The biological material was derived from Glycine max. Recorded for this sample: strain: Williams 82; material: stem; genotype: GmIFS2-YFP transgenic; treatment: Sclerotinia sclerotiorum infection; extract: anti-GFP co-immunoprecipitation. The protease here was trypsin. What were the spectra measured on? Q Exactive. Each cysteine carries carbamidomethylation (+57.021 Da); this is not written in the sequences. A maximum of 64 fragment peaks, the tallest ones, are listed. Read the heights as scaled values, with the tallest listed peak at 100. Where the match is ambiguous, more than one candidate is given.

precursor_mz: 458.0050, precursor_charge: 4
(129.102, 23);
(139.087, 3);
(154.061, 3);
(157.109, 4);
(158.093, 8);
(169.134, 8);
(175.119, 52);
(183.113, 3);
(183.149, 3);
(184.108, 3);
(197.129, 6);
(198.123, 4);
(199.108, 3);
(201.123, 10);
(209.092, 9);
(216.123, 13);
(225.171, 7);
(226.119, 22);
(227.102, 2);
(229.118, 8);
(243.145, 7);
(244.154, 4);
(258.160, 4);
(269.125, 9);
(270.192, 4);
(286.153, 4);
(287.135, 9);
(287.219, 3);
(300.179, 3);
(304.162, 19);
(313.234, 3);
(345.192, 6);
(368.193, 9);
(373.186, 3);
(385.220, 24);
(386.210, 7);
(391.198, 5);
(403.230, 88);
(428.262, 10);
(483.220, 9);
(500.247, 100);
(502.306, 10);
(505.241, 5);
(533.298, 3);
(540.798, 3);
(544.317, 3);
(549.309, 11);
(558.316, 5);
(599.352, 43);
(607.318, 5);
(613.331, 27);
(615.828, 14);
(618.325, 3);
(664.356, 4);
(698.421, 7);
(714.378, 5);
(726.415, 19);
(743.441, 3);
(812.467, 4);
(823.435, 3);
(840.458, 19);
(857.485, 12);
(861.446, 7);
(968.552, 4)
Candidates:
#1 RIDDILNKFDPVVER, 0.99
Modified residues: none
Elemental formula: C81H133N23O25
Monoisotopic mass: 1827.9843 Da
Cleavages seen: 13 of 14
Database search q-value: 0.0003
Fragment assignments:
157.109	y1-H2O
158.093	y1-NH3
169.134	internal-PV-CO
175.119	y1
184.108	b3-H2O 2+
197.129	internal-PV
201.123	internal-ID-CO
229.118	internal-ID
243.145	internal-NK
270.192	b2
286.153	y2-H2O
287.135	y2-NH3
300.179	y5 2+
304.162	y2
368.193	b3-NH3
385.220	b3
391.198	internal-KFD
403.230	y3
483.220	b4-NH3
500.247	b4
505.241	internal-NKFD
549.309	b9-H2O 2+
558.316	b9 2+
599.352	y5
607.318	b10-NH3 2+
613.331	b5
615.828	b10 2+
664.356	b11 2+
698.421	a6
714.378	y6
726.415	b6
812.467	a7
823.435	b7-NH3
840.458	b7
861.446	y7
968.552	b8